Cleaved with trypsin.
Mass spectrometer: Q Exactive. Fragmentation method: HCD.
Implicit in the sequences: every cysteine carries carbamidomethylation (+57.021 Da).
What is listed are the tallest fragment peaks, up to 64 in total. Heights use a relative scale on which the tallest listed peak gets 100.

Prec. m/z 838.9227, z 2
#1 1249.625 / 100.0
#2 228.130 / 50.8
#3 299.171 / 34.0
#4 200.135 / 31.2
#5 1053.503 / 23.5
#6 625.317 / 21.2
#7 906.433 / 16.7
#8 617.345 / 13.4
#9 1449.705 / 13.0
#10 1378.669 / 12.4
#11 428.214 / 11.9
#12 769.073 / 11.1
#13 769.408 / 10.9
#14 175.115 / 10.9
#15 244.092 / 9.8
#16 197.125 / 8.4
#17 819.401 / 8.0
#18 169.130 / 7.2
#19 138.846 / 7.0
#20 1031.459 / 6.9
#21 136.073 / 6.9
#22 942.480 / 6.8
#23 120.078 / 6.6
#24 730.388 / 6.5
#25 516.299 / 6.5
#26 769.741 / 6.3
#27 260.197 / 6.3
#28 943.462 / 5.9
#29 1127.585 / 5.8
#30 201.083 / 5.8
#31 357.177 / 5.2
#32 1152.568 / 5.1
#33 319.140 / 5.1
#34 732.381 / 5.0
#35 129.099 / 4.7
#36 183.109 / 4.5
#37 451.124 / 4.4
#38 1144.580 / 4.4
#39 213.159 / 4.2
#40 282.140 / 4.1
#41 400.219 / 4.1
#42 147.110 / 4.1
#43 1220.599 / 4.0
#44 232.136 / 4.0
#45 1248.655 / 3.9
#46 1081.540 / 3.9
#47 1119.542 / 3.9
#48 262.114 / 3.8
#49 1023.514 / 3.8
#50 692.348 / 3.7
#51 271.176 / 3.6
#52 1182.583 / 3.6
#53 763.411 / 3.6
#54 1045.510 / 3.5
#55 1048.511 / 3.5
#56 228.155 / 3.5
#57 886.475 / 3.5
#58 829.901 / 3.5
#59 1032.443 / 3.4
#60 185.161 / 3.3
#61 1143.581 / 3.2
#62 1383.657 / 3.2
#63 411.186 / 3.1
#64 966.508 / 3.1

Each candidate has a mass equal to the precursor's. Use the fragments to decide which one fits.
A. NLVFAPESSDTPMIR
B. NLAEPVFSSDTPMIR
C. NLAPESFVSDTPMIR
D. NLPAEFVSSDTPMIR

Candidate B: NLAEPVFSSDTPMIR. The b and y ions that match come to 7 for A, 12 for B, 9 for C and 8 for D.

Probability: 0.99
Assignments: 516.299 [y4], 617.345 [y5], 819.401 [y7], 906.433 [y8], 1053.503 [y9], 1152.568 [y10], 1249.625 [y11], 625.317 [y11++], 1378.669 [y12], 1449.705 [y13], 299.171 [b3], 428.214 [b4], 411.186 [b4-NH3], 271.176 [a3], 400.219 [a4]